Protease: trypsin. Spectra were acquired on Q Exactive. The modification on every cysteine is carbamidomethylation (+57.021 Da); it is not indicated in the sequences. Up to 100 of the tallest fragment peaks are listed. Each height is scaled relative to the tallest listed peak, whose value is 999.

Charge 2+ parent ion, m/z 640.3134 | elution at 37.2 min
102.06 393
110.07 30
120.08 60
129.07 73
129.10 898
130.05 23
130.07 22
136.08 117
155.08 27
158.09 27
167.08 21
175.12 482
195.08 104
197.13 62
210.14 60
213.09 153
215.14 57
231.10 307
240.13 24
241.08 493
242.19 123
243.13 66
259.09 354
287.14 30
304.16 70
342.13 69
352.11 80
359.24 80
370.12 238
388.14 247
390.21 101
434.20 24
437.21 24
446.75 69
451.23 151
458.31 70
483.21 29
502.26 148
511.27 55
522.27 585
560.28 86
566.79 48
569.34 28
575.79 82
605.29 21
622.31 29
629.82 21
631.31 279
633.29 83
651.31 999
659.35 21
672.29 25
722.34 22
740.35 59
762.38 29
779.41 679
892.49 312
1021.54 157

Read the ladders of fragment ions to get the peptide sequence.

Neutral mass 1278.612 Da (precursor m/z 640.3134, 2+).

The y-ion series, read from the C-terminus, with a start of 19.018 (water plus a proton):
y1 175.12: +156.10 = R
y2 304.16: +129.04 = E
y3 451.23: +147.07 = F
y4 522.27: +71.04 = A
y5 651.31: +129.04 = E
y6 779.41: +128.10 = K
y7 892.49: +113.08 = L/I
y8 1021.54: +129.05 = E
End of the y ladder to MH+: 258.08 = perhaps E + E

b series, N-terminal end first, starting from the mass of a proton (1.007):
b2 259.09: +258.08 = perhaps E + E
b3 388.14: +129.05 = E

These singly charged ions give only part of the sequence: [258.08]ELKEAFER. L = Leu or Ile.

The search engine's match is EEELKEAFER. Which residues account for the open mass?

Gap 258.08 -> EE (258.085)
Total: 1278.609 Da calculated, 1278.612 Da from the precursor.

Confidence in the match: 99%
What each peak is:
m/z 651.31: y5
m/z 779.41: y6
m/z 522.27: y4
m/z 241.08: b2-H2O
m/z 175.12: y1
m/z 102.06: a1
m/z 259.09: b2
m/z 892.49: y7
m/z 231.10: a2
m/z 631.31: parent-H2O²⁺
m/z 388.14: b3
m/z 370.12: b3-H2O
m/z 1021.54: y8
m/z 451.23: y3
m/z 502.26: y8-H2O²⁺
m/z 242.19: int(LK)
m/z 390.21: y6²⁺
m/z 575.79: y9²⁺
m/z 304.16: y2
m/z 446.75: y7²⁺
m/z 243.13: int(EL)
m/z 120.08: immonium F
m/z 740.35: b6-H2O
m/z 215.14: int(EL-CO)
m/z 511.27: y8²⁺
m/z 566.79: y9-H2O²⁺
m/z 287.14: y2-NH3
m/z 762.38: y6-NH3
m/z 483.21: b4-H2O
m/z 158.09: y1-NH3
m/z 434.20: y3-NH3